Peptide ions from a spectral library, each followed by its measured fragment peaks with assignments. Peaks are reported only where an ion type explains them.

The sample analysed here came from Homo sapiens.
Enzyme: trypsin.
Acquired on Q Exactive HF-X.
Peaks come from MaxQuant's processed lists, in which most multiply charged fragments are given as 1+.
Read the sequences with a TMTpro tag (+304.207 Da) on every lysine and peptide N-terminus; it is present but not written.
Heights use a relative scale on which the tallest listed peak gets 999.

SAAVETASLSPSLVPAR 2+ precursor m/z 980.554
175.119/999 y1
305.214/870 cleaved tag
326.182/418 y3-NH3
343.209/593 y3
392.247/775 b1
463.284/581 b2
534.322/926 b3
633.391/686 b4
762.432/566 b5
826.478/343 y8
972.051/460 p-NH3^2+
1003.543/278 b8-H2O
1021.550/284 b8
1026.594/395 y10
1097.630/393 y11
1198.679/967 y12
1221.665/234 b10
1327.721/942 y13
Estimated probability: 0.99

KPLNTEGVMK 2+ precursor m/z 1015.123
305.214/342 cleaved tag
451.320/463 y1
582.362/238 y2
709.522/247 a1
737.517/999 b1
738.452/133 y4
947.655/63 b3
968.539/102 y6
1061.700/87 b4
1082.584/89 y7
1162.745/64 b5
1291.788/102 b6
1292.722/600 y9
1447.881/82 b8
Estimated probability: 0.99